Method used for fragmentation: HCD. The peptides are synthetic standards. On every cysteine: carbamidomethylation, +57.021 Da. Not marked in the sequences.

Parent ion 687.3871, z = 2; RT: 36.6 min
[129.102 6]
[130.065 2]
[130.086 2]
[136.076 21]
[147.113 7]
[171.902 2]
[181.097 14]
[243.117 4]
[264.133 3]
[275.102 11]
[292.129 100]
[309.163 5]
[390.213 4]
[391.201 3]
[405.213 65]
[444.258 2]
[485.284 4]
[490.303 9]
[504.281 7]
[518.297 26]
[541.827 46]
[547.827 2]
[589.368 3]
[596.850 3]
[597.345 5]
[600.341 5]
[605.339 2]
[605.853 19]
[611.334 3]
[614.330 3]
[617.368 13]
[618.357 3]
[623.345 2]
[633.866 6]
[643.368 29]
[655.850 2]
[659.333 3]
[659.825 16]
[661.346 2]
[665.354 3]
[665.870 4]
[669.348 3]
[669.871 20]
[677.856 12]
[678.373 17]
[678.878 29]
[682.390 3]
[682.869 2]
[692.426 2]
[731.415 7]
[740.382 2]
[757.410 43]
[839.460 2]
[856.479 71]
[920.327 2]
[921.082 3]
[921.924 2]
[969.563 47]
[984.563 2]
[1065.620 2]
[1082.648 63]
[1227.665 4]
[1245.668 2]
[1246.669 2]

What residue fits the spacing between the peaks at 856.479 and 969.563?
Measured gap 113.084 versus residue mass 113.084: a match to leucine or isoleucine (L/I).

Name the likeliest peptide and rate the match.
YQLIVNPRGWK
Estimated confidence: 99%

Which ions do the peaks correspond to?
129.102 y1-H2O+, 130.086 y1-NH3+, 136.076 imm. Y, 147.113 y1+, 264.133 a2+, 275.102 b2-NH3+, 292.129 b2+, 390.213 y3+, 405.213 b3+, 485.284 y8++, 490.303 a4+, 518.297 b4+, 541.827 y9++, 589.368 a5+, 597.345 y10-NH3++, 600.341 b5-NH3+, 605.853 y10++, 614.330 b10++, 617.368 b5+, 643.368 y5+, 678.878 p-NH3++, 731.415 b6+, 740.382 y6-NH3+, 757.410 y6+, 839.460 y7-NH3+, 856.479 y7+, 969.563 y8+, 984.563 b8+, 1065.620 y9-NH3+, 1082.648 y9+, 1227.665 b10+

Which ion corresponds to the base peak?
The peak at m/z 292.129 is the ion b2+, which here means the first 2 residues (YQ), charge 1+.

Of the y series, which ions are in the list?
y1, y3, y5, y6, y7, y8, y9 and y10.

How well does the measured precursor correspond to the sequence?
The theoretical m/z is 687.3881, which gives an error of -1.4 ppm.